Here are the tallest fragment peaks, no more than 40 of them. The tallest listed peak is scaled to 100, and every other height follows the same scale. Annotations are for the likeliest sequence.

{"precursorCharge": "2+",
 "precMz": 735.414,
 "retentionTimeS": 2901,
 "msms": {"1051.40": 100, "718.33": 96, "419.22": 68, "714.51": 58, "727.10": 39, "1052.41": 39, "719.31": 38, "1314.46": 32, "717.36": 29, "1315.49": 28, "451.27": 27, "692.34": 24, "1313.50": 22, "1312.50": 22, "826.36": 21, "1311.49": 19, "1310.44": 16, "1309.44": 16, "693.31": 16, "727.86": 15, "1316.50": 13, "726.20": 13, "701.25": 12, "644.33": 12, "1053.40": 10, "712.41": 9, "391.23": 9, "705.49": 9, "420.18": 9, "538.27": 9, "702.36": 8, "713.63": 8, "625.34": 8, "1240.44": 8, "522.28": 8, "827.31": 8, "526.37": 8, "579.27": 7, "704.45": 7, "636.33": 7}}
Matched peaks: 451.27 is y_1 | 538.27 is y_2 | 625.34 is y_3 | 712.41 is y_4 | 826.36 is y_6 | 1051.40 is y_8 | 526.37 is y_8^2+ | 419.22 is b_1 | 644.33 is b_3 | 701.25 is b_4 | 391.23 is a_1 | 726.20 is precursor-H2O^2+ | 420.18 is b_1 M+1 | 1052.41 is y_8 M+1
Leading candidate: [+304.2071]-NPQGGSSSK[+304.2071], probability 99%
Mods: a TMTpro tag on the N-terminus and a TMTpro tag on K9
Monoisotopic mass: 1468.8131 Da
Matched intensity: 38%
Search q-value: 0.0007
Protein match: Insulin receptor substrate 4 (IRS4, O14654)
Position in protein: 795-803
Organism: Homo sapiens

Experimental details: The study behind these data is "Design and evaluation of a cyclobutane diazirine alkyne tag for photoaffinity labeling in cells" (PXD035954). Source species: Homo sapiens. The proteins were cleaved with trypsin. Note that the data were acquired on Orbitrap Fusion Lumos with CID fragmentation. Fragment m/z values are accurate only to about 0.5.